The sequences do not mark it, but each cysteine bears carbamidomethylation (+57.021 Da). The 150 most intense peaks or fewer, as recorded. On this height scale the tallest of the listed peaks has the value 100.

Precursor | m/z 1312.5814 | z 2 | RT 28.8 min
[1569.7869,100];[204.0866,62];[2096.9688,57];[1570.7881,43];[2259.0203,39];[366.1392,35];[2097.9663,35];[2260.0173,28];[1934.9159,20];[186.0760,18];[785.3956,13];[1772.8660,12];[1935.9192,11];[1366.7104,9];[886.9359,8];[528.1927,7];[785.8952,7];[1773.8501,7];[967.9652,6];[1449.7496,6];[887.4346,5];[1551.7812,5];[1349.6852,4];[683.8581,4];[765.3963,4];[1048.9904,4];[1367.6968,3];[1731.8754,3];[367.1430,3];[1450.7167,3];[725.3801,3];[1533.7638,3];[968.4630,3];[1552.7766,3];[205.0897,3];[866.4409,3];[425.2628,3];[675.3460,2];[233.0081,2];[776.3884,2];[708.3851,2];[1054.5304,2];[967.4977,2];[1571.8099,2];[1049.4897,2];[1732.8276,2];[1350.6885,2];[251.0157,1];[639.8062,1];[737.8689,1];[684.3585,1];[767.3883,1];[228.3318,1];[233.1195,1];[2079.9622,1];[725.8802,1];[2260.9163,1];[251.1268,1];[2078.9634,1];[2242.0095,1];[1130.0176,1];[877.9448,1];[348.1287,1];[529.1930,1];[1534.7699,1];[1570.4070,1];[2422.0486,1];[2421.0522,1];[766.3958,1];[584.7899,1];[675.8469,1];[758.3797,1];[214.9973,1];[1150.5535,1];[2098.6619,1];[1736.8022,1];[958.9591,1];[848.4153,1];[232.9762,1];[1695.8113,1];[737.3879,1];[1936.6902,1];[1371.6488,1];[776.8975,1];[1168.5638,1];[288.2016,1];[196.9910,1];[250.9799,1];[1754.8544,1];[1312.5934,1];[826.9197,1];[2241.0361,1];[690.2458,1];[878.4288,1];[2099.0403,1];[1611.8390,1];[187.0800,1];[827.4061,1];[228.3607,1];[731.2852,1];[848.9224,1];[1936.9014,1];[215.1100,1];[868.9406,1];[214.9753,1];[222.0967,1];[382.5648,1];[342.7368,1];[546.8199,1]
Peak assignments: y3 +HLR at 425.2628, y6 +PGE at 708.3851, y7 +G at 765.3963, y8 +T at 866.4409, y9 +T at 967.4977, y10 +S at 1054.5304, oxonium HexNAc-H2O at 186.0760, oxonium HexNAc at 204.0866, oxonium HexHexNAc at 366.1392, oxonium Hex2HexNAc at 528.1927, Y0²⁺ at 683.8581, Y1²⁺ at 785.3956, Y2²⁺ at 886.9359, Y3²⁺ at 967.9652, Y4²⁺ at 1048.9904, Y5²⁺ at 1130.0176, Y0 at 1366.7104, Y1 at 1569.7869, Y2 at 1772.8660, Y3 at 1934.9159, Y4 at 2096.9688, Y5 at 2259.0203, precursor²⁺ at 1312.5934, oxonium HexNAc-H2O+i at 187.0800, oxonium HexNAc+i at 205.0897, oxonium HexHexNAc+i at 367.1430, oxonium Hex2HexNAc+i at 529.1930, Y0²⁺+i at 684.3585, y7+i at 766.3958, Y1²⁺+i at 785.8952, Y2²⁺+i at 887.4346, Y3²⁺+i at 968.4630, Y4²⁺+i at 1049.4897, Y1+i at 1570.7881, Y3+i at 1935.9192, Y4+i at 2097.9663, Y5+i at 2260.0173
Match: VVN[Glycan:HexNAc3Hex4]STTGPGEHLR - 0.90
PTMs: an N-glycan of composition HexNAc3Hex4 on N3; Formula: C105H174N22O55; Matched intensity: 85%; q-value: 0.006; Organism: Mus musculus; Precursor neutral mass: 2623.148 Da; Order taken from the database: V1-N3, P8-E10, H11-R13

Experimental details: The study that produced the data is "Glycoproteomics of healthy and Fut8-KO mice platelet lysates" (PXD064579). Sample species: Mus musculus. Sample details: material: platelet lysate; extract: HILIC glycopeptide enrichment of tryptic peptides. Proteolysis: trypsin. Mass spectrometer: Orbitrap Exploris 480. Fragmentation method: HCD.